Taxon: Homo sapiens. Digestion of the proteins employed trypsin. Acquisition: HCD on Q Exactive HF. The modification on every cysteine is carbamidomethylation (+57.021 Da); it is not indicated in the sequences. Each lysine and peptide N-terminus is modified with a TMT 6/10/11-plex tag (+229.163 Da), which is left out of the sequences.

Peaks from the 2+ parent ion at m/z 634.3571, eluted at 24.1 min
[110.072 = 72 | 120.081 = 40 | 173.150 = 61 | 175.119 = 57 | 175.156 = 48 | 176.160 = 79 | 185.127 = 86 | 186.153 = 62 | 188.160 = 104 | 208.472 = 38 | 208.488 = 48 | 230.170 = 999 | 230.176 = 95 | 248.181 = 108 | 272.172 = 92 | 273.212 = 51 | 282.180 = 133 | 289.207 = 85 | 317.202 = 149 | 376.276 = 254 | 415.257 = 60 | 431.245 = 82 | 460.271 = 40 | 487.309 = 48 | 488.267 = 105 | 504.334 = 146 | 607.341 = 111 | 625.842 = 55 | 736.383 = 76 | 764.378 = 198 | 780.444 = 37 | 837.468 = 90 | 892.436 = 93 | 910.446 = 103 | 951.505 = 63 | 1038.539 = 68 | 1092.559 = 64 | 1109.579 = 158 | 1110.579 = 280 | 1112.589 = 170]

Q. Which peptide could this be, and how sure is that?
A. SNGFEQK (98%)

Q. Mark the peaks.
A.
* 120.081 = imm(F)
* 230.170 = cleaved tag
* 289.207 = a1
* 317.202 = b1
* 376.276 = y1
* 431.245 = b2
* 460.271 = a3
* 487.309 = y2-NH3
* 488.267 = b3
* 504.334 = y2
* 625.842 = parent-NH3++
* 736.383 = a5
* 764.378 = b5
* 780.444 = y4
* 837.468 = y5
* 892.436 = b6
* 951.505 = y6

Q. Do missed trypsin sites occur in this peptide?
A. Count: 0.

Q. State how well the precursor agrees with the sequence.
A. Theory gives m/z 634.3560; the error is then +1.8 ppm.

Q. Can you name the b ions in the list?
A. b1, b2, b3, b5 and b6.

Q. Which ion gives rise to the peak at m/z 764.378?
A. The peak at m/z 764.378 comes from b5, that is, the first 5 residues (SNGFE), charge 1+.